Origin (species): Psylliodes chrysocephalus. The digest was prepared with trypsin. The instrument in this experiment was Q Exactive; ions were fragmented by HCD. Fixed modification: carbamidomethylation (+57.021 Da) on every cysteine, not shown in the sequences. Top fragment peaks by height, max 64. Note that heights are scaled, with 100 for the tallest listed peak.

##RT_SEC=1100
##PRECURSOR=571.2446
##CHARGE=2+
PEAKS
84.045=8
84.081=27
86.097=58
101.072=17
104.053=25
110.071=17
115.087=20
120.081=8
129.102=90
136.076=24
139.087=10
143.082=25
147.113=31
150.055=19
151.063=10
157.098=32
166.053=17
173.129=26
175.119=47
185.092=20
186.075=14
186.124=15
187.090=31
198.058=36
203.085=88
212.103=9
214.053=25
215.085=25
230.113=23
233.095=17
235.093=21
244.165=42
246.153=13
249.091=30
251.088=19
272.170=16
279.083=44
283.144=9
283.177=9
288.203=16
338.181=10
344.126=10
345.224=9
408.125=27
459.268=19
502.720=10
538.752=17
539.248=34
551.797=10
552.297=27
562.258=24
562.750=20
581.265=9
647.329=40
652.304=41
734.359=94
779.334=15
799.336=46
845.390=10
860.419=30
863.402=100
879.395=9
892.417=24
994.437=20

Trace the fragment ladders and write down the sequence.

Precursor m/z = 571.2446, charge = 2+, neutral mass = 1140.475 Da.

Here is the y series, read from the C-terminus and starting from water plus a proton (19.018):
y1 175.119: +156.101 = R
y2 246.153: +71.034 = A
y3 345.224: +99.071 = V
y4 459.268: +114.044 = N
y6 647.329: +188.061 = possibly G + M, or S + T
y7 734.359: +87.030 = S
y8 863.402: +129.043 = E
y9 994.437: +131.035 = M
Interval from the last y ion to the full peptide (MH+): 147.04 = M(+15.99)

The b-ion series, read from the N-terminus, with a start of 1.007 (one proton):
b2 279.083: +278.076 = possibly D + Y, or M + M(+15.99)
b3 408.125: +129.042 = E

Reading, N- to C-terminus: M[Oxidation]MES[gap 188.061]NVAR (unresolved stretches are given as masses).

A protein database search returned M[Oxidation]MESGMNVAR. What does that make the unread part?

- GM: calculated 188.062, observed 188.061
Its calculated mass is 1140.473 Da, and the precursor gives 1140.475.

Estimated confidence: 85%
Next best: MM[Oxidation]ESGMNVAR: 10%
Fragment assignments, assuming the first:
863.40	y8
734.36	y7
175.12	y1
279.08	b2
647.33	y6
408.13	b3
104.05	immonium M
215.09	b2-CH4SO
994.44	y9
251.09	a2
459.27	y4
246.15	y2
344.13	b3-CH4SO
845.39	y8-H2O
345.22	y3
84.05	immonium E-H2O